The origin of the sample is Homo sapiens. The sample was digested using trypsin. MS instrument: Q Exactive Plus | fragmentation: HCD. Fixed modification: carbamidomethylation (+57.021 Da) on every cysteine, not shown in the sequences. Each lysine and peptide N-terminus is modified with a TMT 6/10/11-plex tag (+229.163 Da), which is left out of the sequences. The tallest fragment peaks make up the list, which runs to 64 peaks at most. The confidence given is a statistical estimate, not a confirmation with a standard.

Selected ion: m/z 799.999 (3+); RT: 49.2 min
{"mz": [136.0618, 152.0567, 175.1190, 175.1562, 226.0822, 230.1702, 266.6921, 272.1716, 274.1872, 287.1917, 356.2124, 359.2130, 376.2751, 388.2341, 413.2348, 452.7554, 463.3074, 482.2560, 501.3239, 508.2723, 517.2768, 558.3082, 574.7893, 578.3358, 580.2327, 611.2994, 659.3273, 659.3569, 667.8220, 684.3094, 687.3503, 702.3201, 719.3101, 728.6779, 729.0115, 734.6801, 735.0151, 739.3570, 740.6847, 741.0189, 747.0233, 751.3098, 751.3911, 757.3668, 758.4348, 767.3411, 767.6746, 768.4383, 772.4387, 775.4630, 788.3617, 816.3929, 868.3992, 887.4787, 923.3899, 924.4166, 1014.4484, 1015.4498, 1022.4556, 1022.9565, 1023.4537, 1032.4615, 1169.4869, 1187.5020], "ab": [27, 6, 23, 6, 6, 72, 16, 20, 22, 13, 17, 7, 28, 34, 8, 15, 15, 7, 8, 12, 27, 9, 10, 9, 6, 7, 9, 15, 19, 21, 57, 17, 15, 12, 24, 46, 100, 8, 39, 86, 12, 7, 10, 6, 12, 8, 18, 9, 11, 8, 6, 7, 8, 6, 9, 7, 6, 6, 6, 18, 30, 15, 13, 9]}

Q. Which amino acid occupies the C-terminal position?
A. Lysine, written K.

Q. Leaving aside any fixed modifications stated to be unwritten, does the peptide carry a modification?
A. The answer is yes: phosphorylation on S2 and phosphorylation on S4.

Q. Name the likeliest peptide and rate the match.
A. GS[Phospho]GS[Phospho]EQEGEDEEGGERK
Certainty: 0.99
Runners-up: nothing close

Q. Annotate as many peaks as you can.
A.
- 230.1702: tag ion
- 388.2341: y_5 2+
- 376.2751: y_1
- 517.2768: y_7 2+
- 667.8220: y_10 2+
- 767.6746: precursor-H3PO4 3+ iso1
- 356.2124: b_2-H3PO4
- 266.6921: y_2 2+
- 452.7554: y_6 2+
- 287.1917: b_1
- 758.4348: y_5-NH3
- 508.2723: y_7-H2O 2+
- 574.7893: y_8 2+
- 413.2348: b_3-H3PO4
- 767.3411: precursor-H3PO4 3+
- 775.4630: y_5
- 580.2327: b_4-H3PO4
- 887.4787: y_6-NH3

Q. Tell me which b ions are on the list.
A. b1.

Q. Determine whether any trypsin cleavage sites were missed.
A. The chain stayed uncut after R16, which makes 1.